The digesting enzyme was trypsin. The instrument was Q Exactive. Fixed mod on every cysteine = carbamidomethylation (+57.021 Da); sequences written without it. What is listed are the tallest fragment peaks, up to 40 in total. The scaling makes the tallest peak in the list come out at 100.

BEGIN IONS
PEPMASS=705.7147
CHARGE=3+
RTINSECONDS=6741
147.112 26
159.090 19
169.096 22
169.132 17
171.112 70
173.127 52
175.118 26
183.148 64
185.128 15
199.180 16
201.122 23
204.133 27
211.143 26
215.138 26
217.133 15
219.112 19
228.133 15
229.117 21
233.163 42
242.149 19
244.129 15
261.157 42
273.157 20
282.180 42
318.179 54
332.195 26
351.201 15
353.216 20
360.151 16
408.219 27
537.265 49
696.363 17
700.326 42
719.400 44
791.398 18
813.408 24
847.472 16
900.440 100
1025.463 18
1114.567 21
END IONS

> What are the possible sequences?
VAFLAPLAAM[+15.9949]TLSLYEGFGK, probability 99%

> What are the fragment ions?
147.112 (y1), 204.133 (y2), 351.201 (y3), 408.219 (y4), 537.265 (y5), 700.326 (y6), 813.408 (y7), 900.440 (y8), 1114.567 (y10), 171.112 (b2), 318.179 (b3), 282.180 (LAP internal), 332.195 (AFL internal), 353.216 (APLA internal)

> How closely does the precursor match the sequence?
theoretical_mz=705.7113; error=+4.8 ppm.